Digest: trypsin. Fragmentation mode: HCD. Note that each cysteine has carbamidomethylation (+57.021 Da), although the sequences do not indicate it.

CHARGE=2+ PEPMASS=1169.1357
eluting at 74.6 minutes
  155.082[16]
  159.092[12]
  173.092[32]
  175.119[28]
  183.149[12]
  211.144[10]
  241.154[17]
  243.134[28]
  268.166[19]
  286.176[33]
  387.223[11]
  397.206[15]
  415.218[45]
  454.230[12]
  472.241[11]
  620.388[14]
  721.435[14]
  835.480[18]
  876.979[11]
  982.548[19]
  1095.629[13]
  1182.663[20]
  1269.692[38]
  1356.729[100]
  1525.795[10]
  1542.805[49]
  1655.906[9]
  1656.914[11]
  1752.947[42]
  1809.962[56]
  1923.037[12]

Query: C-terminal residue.
The residue is arginine (R).

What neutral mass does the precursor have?
M = (m/z − 1.00728) × 2 = 2336.257 Da.

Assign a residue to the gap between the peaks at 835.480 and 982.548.
The gap equals 147.068 and corresponds to phenylalanine (F), which has a residue mass of 147.068.

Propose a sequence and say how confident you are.
TAIELGPLWSSSLFNTGFLKR - 99%

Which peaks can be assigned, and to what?
155.082 → b(2)-H2O
159.092 → imm. W
173.092 → b(2)
175.119 → y(1)
183.149 → PL-CO internal
211.144 → PL internal
243.134 → IE internal
268.166 → b(3)-H2O
286.176 → b(3)
387.223 → a(4)
397.206 → b(4)-H2O
415.218 → b(4)
620.388 → y(5)
721.435 → y(6)
835.480 → y(7)
876.979 → y(15)++
982.548 → y(8)
1095.629 → y(9)
1182.663 → y(10)
1269.692 → y(11)
1356.729 → y(12)
1542.805 → y(13)
1752.947 → y(15)
1809.962 → y(16)
1923.037 → y(17)